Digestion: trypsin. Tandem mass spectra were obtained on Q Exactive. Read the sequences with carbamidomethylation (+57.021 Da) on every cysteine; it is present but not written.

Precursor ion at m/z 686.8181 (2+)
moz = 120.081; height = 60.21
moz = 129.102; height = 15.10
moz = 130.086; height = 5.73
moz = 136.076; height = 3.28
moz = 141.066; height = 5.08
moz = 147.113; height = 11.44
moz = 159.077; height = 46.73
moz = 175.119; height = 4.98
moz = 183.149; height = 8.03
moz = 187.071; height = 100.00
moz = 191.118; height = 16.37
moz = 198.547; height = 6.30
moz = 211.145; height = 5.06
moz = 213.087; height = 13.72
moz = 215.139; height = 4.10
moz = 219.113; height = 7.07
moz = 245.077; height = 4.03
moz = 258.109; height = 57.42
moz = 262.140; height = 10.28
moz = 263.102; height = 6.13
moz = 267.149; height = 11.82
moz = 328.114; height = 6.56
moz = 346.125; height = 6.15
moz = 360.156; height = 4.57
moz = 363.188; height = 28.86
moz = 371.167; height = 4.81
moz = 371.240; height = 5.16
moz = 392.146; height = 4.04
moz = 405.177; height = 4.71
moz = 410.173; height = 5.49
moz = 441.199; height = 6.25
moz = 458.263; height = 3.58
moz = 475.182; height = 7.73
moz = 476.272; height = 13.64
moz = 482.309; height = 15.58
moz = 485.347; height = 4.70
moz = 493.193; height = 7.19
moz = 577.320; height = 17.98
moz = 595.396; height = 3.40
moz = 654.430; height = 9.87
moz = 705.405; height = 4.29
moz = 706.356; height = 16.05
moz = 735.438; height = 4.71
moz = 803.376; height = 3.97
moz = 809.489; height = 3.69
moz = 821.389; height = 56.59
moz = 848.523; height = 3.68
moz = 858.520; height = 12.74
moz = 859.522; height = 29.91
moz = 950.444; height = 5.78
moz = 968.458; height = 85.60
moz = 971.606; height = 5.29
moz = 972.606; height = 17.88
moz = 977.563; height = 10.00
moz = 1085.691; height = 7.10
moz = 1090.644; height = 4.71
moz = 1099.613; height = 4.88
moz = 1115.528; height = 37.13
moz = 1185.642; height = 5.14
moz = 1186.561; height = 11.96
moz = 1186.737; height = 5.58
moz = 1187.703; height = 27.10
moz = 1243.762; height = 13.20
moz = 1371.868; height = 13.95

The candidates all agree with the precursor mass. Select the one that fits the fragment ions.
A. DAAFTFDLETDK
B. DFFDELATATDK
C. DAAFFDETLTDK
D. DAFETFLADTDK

Which one? C, DAAFFDETLTDK.

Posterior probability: 0.99
Ion assignments: [(187.071, "b2"), (968.458, "y8"), (120.081, "imm(F)"), (258.109, "b3"), (821.389, "y7"), (159.077, "a2"), (1115.528, "y9"), (363.188, "y3"), (577.320, "y5"), (191.118, "int AF-CO"), (706.356, "y6"), (129.102, "y1-H2O"), (476.272, "y4"), (1186.561, "y10"), (147.113, "y1"), (262.140, "y2"), (493.193, "int FDET"), (219.113, "int AF"), (328.114, "int DET-H2O"), (346.125, "int DET"), (263.102, "int FD"), (950.444, "y8-H2O"), (130.086, "y1-NH3"), (410.173, "int FFD"), (405.177, "b4"), (215.139, "int TL"), (392.146, "int FDE"), (245.077, "int DE"), (803.376, "y7-H2O"), (458.263, "y4-H2O")]